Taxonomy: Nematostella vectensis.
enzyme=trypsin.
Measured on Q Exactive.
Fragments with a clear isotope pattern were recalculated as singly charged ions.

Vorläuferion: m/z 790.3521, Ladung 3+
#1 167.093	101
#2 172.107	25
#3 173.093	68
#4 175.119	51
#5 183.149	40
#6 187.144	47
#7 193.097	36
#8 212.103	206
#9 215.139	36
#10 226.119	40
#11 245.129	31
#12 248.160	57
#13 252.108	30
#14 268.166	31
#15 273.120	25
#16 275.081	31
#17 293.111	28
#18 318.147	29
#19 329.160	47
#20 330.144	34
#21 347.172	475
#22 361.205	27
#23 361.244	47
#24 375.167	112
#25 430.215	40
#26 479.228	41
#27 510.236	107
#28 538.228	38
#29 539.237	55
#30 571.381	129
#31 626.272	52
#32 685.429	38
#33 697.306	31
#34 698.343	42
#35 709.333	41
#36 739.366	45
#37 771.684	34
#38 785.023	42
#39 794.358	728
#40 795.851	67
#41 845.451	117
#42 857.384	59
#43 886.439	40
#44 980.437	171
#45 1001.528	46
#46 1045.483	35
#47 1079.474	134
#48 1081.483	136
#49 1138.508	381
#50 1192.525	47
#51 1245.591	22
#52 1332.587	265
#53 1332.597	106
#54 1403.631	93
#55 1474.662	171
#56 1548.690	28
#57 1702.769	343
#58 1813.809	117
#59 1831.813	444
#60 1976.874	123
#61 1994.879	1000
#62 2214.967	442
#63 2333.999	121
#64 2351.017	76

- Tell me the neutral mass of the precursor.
  With 1.00728 as the proton mass, (m/z − 1.00728) × 3 = 2368.034 Da.

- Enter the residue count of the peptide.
  Peptide length = 21 residues.

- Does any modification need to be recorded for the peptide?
  Yes, it has carbamidomethylation on H11 and carbamidomethylation on C20.

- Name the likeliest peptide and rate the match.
  GPGYYELDAAH[Carbamidomethyl]GTWPASGFC[Carbamidomethyl]R
ID confidence: 90%
Other candidates: -

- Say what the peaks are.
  {"y1": 175.12, "b3": 212.10, "internal H[Carbamidomethyl]G": 252.11, "internal YE": 293.11, "internal PGY": 318.15, "a4": 347.17, "b4": 375.17, "a5": 510.24, "b5": 538.23, "y4": 539.24, "y5": 626.27, "y6": 697.31, "y7": 794.36, "y8": 980.44, "y18^2": 1079.47, "y9": 1081.48, "y10": 1138.51, "y11": 1332.59, "y12": 1403.63, "y13": 1474.66, "y15": 1702.77, "y16-H2O": 1813.81, "y16": 1831.81, "y17-H2O": 1976.87, "y17": 1994.88, "y19": 2214.97}

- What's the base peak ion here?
  The peak at m/z 1994.879 is assigned to y17, which represents the last 17 residues (YELDAAHGTWPASGFCR), charge 1+.

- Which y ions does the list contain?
  y1, y4, y5, y6, y7, y8, y9, y10, y11, y12, y13, y15, y16, y17, y18 and y19.

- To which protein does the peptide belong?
  3-keto-disaccharide hydrolase domain-containing protein (NEMVEDRAFT_v1g246689, A7SQ30), residues 401 to 421.